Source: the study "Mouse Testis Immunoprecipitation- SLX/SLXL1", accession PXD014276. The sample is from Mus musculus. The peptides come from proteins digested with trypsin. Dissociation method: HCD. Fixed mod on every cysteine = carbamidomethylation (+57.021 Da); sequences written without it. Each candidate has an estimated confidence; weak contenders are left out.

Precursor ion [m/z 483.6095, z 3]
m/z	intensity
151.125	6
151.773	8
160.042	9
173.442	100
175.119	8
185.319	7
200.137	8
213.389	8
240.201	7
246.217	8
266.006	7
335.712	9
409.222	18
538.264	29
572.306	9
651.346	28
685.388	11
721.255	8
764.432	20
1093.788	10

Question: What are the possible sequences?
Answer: KTNDLLLLESFR
Assignment confidence: high

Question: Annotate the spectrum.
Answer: 538.264 = y(4), 651.346 = y(5), 764.432 = y(6), 409.222 = y(3), 685.388 = b(6), 572.306 = b(5), 175.119 = y(1)

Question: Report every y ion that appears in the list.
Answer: y1, y3, y4, y5 and y6.

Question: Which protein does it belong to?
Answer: Coiled-coil domain-containing protein 63 (Ccdc63, Q8CDV6), residues 450 to 461.

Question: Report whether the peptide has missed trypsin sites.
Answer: 1 found, after K1.